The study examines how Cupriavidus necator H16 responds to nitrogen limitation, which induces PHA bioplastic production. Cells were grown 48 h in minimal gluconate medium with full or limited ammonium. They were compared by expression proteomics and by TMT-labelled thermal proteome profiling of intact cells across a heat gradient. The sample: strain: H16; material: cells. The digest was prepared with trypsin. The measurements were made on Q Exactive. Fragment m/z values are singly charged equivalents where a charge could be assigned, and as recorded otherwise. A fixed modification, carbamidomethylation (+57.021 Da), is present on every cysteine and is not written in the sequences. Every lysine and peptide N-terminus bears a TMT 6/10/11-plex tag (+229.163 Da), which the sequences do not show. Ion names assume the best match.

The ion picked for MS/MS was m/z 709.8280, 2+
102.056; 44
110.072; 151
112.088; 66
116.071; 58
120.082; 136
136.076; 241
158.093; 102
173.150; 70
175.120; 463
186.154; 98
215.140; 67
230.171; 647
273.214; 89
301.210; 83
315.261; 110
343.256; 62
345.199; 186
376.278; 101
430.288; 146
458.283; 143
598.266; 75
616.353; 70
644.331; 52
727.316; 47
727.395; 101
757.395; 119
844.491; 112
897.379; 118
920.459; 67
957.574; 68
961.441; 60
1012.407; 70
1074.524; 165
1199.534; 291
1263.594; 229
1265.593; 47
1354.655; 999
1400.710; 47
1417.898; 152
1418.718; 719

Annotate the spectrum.
102.06: imm. E
112.09: imm. R-NH3
136.08: imm. Y
158.09: y1-NH3
175.12: y1
230.17: intact tag
315.26: a1
343.26: b1
430.29: a2
458.28: b2
598.27: y4
727.32: y5
757.40: b5-CH4SO
897.38: y7-CH4SO
920.46: b6-CH4SO
1012.41: y8-CH4SO

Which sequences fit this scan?
1. IDM[Oxidation]SEYMER, 99%

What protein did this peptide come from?
ATP-dependent Clp protease ATP-binding subunit (clpC2, Q0K1F3), residues 659 to 667.

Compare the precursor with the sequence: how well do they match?
The error is -0.4 ppm, given a calculated m/z of 709.8283.

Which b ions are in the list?
b1 and b2.

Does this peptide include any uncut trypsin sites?
No site was missed.